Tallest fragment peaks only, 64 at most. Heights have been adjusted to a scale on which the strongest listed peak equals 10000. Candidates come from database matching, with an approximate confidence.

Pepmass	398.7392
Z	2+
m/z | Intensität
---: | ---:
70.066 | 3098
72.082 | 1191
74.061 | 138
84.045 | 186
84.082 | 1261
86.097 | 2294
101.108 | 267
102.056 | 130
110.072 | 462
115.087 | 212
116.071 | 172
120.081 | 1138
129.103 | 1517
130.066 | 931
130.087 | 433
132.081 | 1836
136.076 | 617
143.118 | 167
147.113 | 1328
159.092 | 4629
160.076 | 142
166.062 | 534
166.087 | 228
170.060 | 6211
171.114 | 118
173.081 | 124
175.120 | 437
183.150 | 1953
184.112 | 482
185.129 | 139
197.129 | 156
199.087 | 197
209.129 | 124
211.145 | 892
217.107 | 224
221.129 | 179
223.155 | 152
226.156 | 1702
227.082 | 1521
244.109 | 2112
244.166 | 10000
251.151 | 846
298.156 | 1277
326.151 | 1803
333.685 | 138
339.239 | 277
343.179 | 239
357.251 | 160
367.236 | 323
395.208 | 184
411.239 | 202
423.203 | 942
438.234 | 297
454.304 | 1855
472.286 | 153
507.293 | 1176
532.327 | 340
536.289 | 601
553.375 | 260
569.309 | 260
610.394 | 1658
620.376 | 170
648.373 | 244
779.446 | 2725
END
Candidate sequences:
1. WGVPIPK, near certain, 99%
Modifications: none; Precursor error: -0.6 ppm; Explained intensity: 57%; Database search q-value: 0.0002; Protein's organism: Sordaria macrospora; Precursor neutral mass: 795.464 Da
Assigned peaks:
147.113 y(1)
244.166 y(2)
357.251 y(3)
454.304 y(4)
553.375 y(5)
610.394 y(6)
244.109 b(2)
343.179 b(3)
129.103 y(1)-H2O
130.087 y(1)-NH3
226.156 y(2)-H2O
339.239 y(3)-H2O
183.150 int PI-CO
197.129 int VP
211.145 int PI
367.236 int GVPI
70.066 P immonium
72.082 V immonium
84.082 K-NH3 immonium
86.097 L/I immonium
101.108 K immonium
159.092 W immonium

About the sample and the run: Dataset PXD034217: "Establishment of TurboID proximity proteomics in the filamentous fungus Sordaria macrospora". This one is from Sordaria macrospora. Experimental condition: material: mycelium; medium: Sordaria Westergaard's medium with 50 nM biotin and 40 mg/L arginine; time: 4 days growth; treatment: biotin boost 10 µM, 30 min; extract: biotin affinity purification (Strep-Tactin). The protease used was trypsin. Measured on Q Exactive HF. Multiply charged fragments may be listed at their singly charged m/z, since the data were charge-deconvoluted.